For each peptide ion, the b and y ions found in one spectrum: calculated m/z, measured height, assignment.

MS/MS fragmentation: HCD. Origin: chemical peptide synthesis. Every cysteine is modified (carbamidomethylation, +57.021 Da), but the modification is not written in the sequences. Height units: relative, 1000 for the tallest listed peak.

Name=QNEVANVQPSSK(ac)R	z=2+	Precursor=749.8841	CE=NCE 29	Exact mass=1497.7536
| mz | int | label |
| ---: | ---: | ---: |
| 175.119 | 50 | y(1) |
| 243.109 | 120 | b(2) |
| 345.224 | 20 | y(2) |
| 372.151 | 210 | b(3) |
| 432.257 | 30 | y(3) |
| 471.220 | 80 | b(4) |
| 519.289 | 40 | y(4) |
| 542.257 | 40 | b(5) |
| 616.341 | 1000 | y(5) |
| 656.300 | 40 | b(6) |
| 744.400 | 610 | y(6) |
| 755.368 | 50 | b(7) |
| 843.468 | 260 | y(7) |
| 883.427 | 10 | b(8) |
| 957.511 | 440 | y(8) |
| 1028.548 | 700 | y(9) |
| 1127.617 | 250 | y(10) |
| 1256.659 | 140 | y(11) |
| 1370.702 | 10 | y(12) |
//

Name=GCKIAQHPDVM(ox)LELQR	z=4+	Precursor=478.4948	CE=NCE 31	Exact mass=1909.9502
| mz | int | label |
| ---: | ---: | ---: |
| 175.119 | 230 | y(1) |
| 208.634 | 30 | y(3)++ |
| 218.059 | 90 | b(2) |
| 303.178 | 230 | y(2) |
| 336.496 | 40 | b(9)+++ |
| 346.154 | 30 | b(3) |
| 398.200 | 40 | b(7)++ |
| 416.262 | 1000 | y(3) |
| 418.530 | 30 | b(11)+++ |
| 504.240 | 540 | b(9)++ |
| 510.263 | 20 | y(8)++ |
| 530.276 | 40 | b(5) |
| 545.304 | 430 | y(4) |
| 553.774 | 980 | b(10)++ |
| 558.790 | 10 | y(9)++ |
| 627.292 | 480 | b(11)++ |
| 658.388 | 250 | y(5) |
| 683.834 | 90 | b(12)++ |
| 748.355 | 10 | b(13)++ |
| 795.393 | 110 | b(7) |
| 1106.541 | 10 | b(10) |
//

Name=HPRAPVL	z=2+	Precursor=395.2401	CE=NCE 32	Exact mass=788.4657
| mz | int | label |
| ---: | ---: | ---: |
| 132.102 | 70 | y(1) |
| 231.632 | 70 | b(4)++ |
| 235.119 | 30 | b(2) |
| 280.159 | 230 | b(5)++ |
| 328.223 | 30 | y(3) |
| 329.693 | 80 | b(6)++ |
| 391.220 | 10 | b(3) |
| 399.260 | 20 | y(4) |
| 462.257 | 70 | b(4) |
| 555.361 | 30 | y(5) |
| 652.414 | 1000 | y(6) |
| 658.378 | 60 | b(6) |
//

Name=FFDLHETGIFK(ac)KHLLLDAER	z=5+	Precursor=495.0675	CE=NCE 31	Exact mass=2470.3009
| mz | int | label |
| ---: | ---: | ---: |
| 175.119 | 260 | y(1) |
| 295.144 | 50 | b(2) |
| 302.158 | 40 | y(5)++ |
| 304.162 | 110 | y(2) |
| 375.199 | 580 | y(3) |
| 410.171 | 110 | b(3) |
| 471.273 | 50 | y(11)+++ |
| 483.772 | 120 | y(8)++ |
| 490.226 | 1000 | y(4) |
| 527.975 | 40 | y(13)+++ |
| 547.819 | 50 | y(9)++ |
| 548.284 | 40 | b(13)+++ |
| 561.658 | 40 | y(14)+++ |
| 603.310 | 880 | y(5) |
| 632.872 | 210 | y(10)++ |
| 650.358 | 220 | y(16)+++ |
| 688.053 | 50 | y(17)+++ |
| 706.406 | 450 | y(11)++ |
| 716.394 | 270 | y(6) |
| 726.395 | 90 | y(18)+++ |
| 791.459 | 110 | y(13)++ |
| 829.478 | 100 | y(7) |
| 841.983 | 60 | y(14)++ |
| 906.504 | 50 | y(15)++ |
| 947.426 | 50 | b(8) |
| 966.537 | 160 | y(8) |
| 1094.632 | 40 | y(9) |
//

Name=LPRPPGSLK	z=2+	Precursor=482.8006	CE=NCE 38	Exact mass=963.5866
| mz | int | label |
| ---: | ---: | ---: |
| 147.113 | 1000 | y(1) |
| 211.144 | 30 | b(2) |
| 260.197 | 150 | y(2) |
| 367.245 | 160 | b(3) |
| 404.250 | 40 | y(4) |
| 426.259 | 300 | y(8)++ |
| 501.303 | 110 | y(5) |
| 598.356 | 240 | y(6) |
| 618.372 | 120 | b(6) |
| 705.404 | 620 | b(7) |
| 754.457 | 90 | y(7) |
| 818.488 | 150 | b(8) |
| 851.510 | 350 | y(8) |
//

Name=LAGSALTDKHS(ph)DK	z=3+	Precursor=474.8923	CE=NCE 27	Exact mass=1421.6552
| mz | int | label |
| ---: | ---: | ---: |
| 147.113 | 120 | y(1) |
| 185.128 | 460 | b(2) |
| 242.150 | 50 | b(3) |
| 262.140 | 70 | y(2) |
| 329.182 | 60 | b(4) |
| 400.219 | 40 | b(5) |
| 429.138 | 30 | y(3) |
| 455.687 | 20 | y(7)++ |
| 512.229 | 70 | y(8)++ |
| 547.748 | 60 | y(9)++ |
| 591.264 | 70 | y(10)++ |
| 619.774 | 1000 | y(11)++ |
| 655.293 | 860 | y(12)++ |
| 694.292 | 40 | y(5) |
| 809.319 | 70 | y(6) |
| 910.367 | 150 | y(7) |
| 1023.451 | 50 | y(8) |
//

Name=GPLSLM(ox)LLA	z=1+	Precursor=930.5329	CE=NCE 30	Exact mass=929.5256
| mz | int | label |
| ---: | ---: | ---: |
| 155.081 | 221 | b(2) |
| 268.166 | 593 | b(3) |
| 355.198 | 558 | b(4) |
| 463.258 | 302 | y(4) |
| 468.282 | 535 | b(5) |
| 615.317 | 686 | b(6) |
| 728.401 | 1000 | b(7) |
| 841.485 | 442 | b(8) |
//

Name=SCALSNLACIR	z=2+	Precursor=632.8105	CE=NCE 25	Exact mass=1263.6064
| mz | int | label |
| ---: | ---: | ---: |
| 175.119 | 240 | y(1) |
| 248.070 | 430 | b(2) |
| 288.203 | 110 | y(2) |
| 319.107 | 730 | b(3) |
| 432.191 | 220 | b(4) |
| 448.234 | 270 | y(3) |
| 509.279 | 10 | y(9)++ |
| 519.271 | 450 | y(4) |
| 589.294 | 70 | y(10)++ |
| 632.355 | 330 | y(5) |
| 746.398 | 350 | y(6) |
| 817.387 | 60 | b(8) |
| 833.430 | 1000 | y(7) |
| 946.514 | 520 | y(8) |
| 1017.551 | 640 | y(9) |
//

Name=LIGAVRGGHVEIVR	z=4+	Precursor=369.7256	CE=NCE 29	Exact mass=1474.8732
| mz | int | label |
| ---: | ---: | ---: |
| 175.119 | 130 | y(1) |
| 227.175 | 40 | b(2) |
| 274.187 | 50 | y(2) |
| 308.195 | 40 | y(5)++ |
| 376.724 | 30 | y(6)++ |
| 387.271 | 200 | y(3) |
| 398.235 | 30 | y(11)+++ |
| 417.242 | 1000 | y(12)+++ |
| 433.746 | 20 | y(8)++ |
| 454.937 | 220 | y(13)+++ |
| 511.796 | 10 | y(9)++ |
| 516.314 | 350 | y(4) |
| 561.331 | 50 | y(10)++ |
| 596.849 | 60 | y(11)++ |
| 615.382 | 140 | y(5) |
| 625.360 | 420 | y(12)++ |
//

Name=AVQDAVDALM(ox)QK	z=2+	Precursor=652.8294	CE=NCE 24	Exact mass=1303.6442
| mz | int | label |
| ---: | ---: | ---: |
| 147.113 | 50 | y(1) |
| 171.113 | 290 | b(2) |
| 275.171 | 90 | y(2) |
| 299.171 | 290 | b(3) |
| 410.715 | 20 | y(7)++ |
| 414.198 | 240 | b(4) |
| 422.207 | 320 | y(3) |
| 485.235 | 370 | b(5) |
| 535.291 | 170 | y(4) |
| 567.777 | 1000 | y(10)++ |
| 584.304 | 170 | b(6) |
| 606.328 | 220 | y(5) |
| 617.311 | 70 | y(11)++ |
| 699.331 | 40 | b(7) |
| 721.355 | 700 | y(6) |
| 770.368 | 50 | b(8) |
| 820.423 | 440 | y(7) |
| 883.452 | 50 | b(9) |
| 891.460 | 210 | y(8) |
| 1006.487 | 440 | y(9) |
| 1030.487 | 20 | b(10) |
| 1134.546 | 170 | y(10) |
| 1158.546 | 10 | b(11) |
//

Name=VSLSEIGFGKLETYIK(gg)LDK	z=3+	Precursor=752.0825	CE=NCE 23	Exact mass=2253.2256
| mz | int | label |
| ---: | ---: | ---: |
| 147.113 | 70 | y(1) |
| 187.108 | 180 | b(2) |
| 262.140 | 50 | y(2) |
| 375.224 | 60 | y(3) |
| 387.224 | 70 | b(4) |
| 447.258 | 60 | y(6)++ |
| 497.782 | 80 | y(7)++ |
| 516.266 | 120 | b(5) |
| 617.362 | 180 | y(4) |
| 629.350 | 250 | b(6) |
| 630.845 | 140 | b(12)++ |
| 681.369 | 140 | b(13)++ |
| 682.893 | 50 | y(10)++ |
| 686.372 | 130 | b(7) |
| 711.404 | 120 | y(11)++ |
| 730.446 | 140 | y(5) |
| 762.901 | 70 | b(14)++ |
| 784.938 | 180 | y(12)++ |
| 813.448 | 1000 | y(13)++ |
| 869.991 | 580 | y(14)++ |
| 893.509 | 120 | y(6) |
| 934.512 | 330 | y(15)++ |
| 940.512 | 90 | b(16)++ |
| 978.028 | 870 | y(16)++ |
| 994.557 | 140 | y(7) |
| 997.054 | 70 | b(17)++ |
| 1034.570 | 740 | y(17)++ |
| 1054.567 | 100 | b(18)++ |
| 1078.086 | 460 | y(18)++ |
| 1123.599 | 70 | y(8) |
| 1131.641 | 100 | b(11) |
//